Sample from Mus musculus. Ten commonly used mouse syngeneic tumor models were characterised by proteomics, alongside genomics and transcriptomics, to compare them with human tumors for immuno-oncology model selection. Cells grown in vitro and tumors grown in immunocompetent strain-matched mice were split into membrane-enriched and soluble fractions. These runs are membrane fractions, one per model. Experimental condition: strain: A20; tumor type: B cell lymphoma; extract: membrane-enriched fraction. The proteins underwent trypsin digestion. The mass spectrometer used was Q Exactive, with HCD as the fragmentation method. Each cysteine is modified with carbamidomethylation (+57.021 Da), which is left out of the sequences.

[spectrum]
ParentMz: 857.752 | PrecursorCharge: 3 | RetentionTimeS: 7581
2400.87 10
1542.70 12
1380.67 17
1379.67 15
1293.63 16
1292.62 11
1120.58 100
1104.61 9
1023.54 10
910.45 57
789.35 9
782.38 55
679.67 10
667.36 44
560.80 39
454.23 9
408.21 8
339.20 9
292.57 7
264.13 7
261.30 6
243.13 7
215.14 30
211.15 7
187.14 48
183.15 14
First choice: TILEGNCIQYSGDPLQDFTLMR (confidence 0.90)
Mods: only the fixed ones
Elemental formula: C111H175N29O37S2
Matched intensity: 88%
Cleavages seen: 9 of 21
Source protein: CCAAT/enhancer-binding protein zeta (Cebpz, P53569)
Species: Mus musculus
Observed mass: 2570.234 Da
Annotated peaks: 183.15 is int. PL-CO, 187.14 is a2, 211.15 is int. PL, 215.14 is b2, 243.13 is int. LE, 339.20 is int. PLQ, 454.23 is int. DPLQ, 560.80 is y9^2+, 667.36 is y5, 782.38 is y6, 910.45 is y7, 1023.54 is y8, 1120.58 is y9, 1292.62 is y11, 1293.63 is y11 iso1, 1379.67 is y12, 1380.67 is y12 iso1, 1542.70 is y13